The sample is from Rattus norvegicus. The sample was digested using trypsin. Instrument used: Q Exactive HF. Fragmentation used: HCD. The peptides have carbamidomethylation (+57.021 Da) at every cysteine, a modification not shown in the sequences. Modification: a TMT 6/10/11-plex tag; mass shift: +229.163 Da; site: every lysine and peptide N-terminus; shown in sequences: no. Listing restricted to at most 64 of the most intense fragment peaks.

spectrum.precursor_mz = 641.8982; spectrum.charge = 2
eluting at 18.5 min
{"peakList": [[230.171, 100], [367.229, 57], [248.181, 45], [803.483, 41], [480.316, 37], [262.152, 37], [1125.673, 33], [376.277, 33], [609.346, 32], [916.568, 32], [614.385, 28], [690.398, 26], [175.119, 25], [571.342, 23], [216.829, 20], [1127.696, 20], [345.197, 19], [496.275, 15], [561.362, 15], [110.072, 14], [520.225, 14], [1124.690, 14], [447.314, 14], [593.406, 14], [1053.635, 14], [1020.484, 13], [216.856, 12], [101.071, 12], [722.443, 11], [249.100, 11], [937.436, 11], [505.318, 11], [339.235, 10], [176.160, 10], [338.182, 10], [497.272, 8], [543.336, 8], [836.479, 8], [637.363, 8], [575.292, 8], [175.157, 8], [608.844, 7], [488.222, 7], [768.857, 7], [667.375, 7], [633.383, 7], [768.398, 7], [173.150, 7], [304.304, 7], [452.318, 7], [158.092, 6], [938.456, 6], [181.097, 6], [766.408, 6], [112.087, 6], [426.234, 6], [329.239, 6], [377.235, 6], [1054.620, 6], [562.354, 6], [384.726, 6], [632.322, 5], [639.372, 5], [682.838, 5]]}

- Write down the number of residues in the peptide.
  7 residues in total.

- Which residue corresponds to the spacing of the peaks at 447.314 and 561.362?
  The step is 114.048; asparagine (N) has residue mass 114.043 and matches it.

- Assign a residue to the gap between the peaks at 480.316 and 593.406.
  Gap of 113.090 observed, consistent with residue mass 113.084 for leucine or isoleucine (L/I).

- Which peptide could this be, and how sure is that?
  HIIENAK, 0.90; or HLLENAK, 0.05
The sequence fits with Ile and with Leu.

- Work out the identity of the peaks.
  110.072: H immonium; 230.171: cleaved tag; 339.235: a1; 367.229: b1; 376.277: y1; 447.314: y2; 452.318: a2; 480.316: b2; 561.362: y3; 593.406: b3; 633.383: p-NH3 2+; 690.398: y4; 722.443: b4; 803.483: y5; 836.479: b5; 916.568: y6

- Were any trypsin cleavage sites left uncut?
  None were missed.

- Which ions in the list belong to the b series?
  b1, b2, b3, b4 and b5.